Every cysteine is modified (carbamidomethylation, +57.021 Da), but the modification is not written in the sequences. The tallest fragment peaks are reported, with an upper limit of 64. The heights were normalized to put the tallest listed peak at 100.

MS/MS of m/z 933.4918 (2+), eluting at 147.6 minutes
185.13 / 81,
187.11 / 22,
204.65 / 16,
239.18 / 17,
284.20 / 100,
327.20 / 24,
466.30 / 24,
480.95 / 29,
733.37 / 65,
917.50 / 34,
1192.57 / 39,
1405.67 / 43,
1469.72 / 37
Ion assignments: 185.13 [b2], 284.20 [b3], 327.20 [int VLN], 733.37 [y7], 917.50 [y9], 1192.57 [y11], 1469.72 [y13]
Candidate peptides: {"IAVLNYQM(+15.99)ALLESDAAK": "90%"}
Chemical formula: C82H136N20O27S
Precursor error: +4.6 ppm
Intensity explained: 72%
Protein's organism: Pseudomonas aeruginosa
Precursor neutral mass: 1864.969 Da
Residues whose order the peaks leave open: I1-A2, N5-Y6, Q7-M8, A9-L10, L11-K17

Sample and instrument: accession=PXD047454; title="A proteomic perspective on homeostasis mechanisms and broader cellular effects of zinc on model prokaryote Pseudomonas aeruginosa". Species sampled: Pseudomonas aeruginosa PAO1. Experimental condition: material: cells; medium: M9 minimal medium; time: 16 h (mid-log phase). Digestion was done with trypsin. Spectra were acquired on Q Exactive.